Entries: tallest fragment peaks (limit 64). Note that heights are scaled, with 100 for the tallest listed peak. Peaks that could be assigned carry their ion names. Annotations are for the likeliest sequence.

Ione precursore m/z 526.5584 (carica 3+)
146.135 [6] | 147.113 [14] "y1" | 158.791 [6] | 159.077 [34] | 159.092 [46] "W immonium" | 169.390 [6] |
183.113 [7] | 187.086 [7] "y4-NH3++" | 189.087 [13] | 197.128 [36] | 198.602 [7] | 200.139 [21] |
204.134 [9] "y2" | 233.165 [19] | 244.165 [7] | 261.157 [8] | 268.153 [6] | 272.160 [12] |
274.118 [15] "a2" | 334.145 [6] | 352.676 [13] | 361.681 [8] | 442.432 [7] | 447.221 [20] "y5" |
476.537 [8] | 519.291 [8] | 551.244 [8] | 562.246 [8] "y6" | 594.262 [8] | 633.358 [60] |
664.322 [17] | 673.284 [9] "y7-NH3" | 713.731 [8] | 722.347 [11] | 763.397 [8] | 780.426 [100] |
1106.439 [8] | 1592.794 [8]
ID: DWRWEDQDGGEGK
Est. probability: 90%
Formula: C67H92N20O25; Calculated monoisotopic mass: 1576.6542 Da; Share of listed intensity explained: 21%; Bonds covered: 4 of 12; From protein: E3 ubiquitin-protein ligase hecd-1 (hecd-1, V6CLA2); Protein positions: 1457-1469; Organism: Caenorhabditis elegans; Neutral mass: 1576.653 Da

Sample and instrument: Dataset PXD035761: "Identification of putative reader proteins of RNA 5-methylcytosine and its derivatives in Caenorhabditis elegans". The material is from Caenorhabditis elegans. The peptides come from proteins digested with trypsin. Mass spectrometer: Q Exactive. Peaks come from MaxQuant's processed lists, in which most multiply charged fragments are given as 1+.